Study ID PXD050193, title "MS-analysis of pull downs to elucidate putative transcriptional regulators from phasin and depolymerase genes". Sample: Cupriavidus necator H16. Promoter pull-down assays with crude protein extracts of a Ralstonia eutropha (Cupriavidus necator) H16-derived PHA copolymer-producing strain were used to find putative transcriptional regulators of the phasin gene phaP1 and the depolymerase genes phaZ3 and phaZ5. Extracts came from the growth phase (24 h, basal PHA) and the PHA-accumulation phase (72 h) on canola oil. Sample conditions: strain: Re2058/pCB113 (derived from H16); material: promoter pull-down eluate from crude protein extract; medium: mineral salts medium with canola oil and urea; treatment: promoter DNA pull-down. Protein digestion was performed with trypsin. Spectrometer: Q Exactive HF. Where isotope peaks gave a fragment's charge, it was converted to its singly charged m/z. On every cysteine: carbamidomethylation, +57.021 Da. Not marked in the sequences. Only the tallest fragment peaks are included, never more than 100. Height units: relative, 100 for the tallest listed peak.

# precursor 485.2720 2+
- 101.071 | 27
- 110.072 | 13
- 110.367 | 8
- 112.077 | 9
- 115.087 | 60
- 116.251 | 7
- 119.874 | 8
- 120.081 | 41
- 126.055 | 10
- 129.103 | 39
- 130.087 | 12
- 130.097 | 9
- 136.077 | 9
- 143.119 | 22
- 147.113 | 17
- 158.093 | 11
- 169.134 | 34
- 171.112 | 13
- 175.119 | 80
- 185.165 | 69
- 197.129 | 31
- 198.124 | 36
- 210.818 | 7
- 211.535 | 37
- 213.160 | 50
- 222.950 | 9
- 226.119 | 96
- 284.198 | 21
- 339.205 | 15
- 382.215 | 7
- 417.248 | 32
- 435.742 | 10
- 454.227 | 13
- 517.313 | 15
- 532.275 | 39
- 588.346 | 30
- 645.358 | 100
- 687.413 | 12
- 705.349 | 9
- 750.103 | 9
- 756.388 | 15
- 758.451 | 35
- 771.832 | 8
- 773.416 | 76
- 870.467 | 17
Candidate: VPQLDLER - 65%; VPQLDIER - 35%
Leucine and isoleucine cannot be told apart here.
Assigned peaks (best match): Q immonium 101.07, y1-NH3 158.09, a2 169.13, y1 175.12, b2 197.13, int PQL 339.21, y3 417.25, y7^2+ 435.74, y4 532.28, y5 645.36, y6-NH3 756.39, y6 773.42, y7 870.47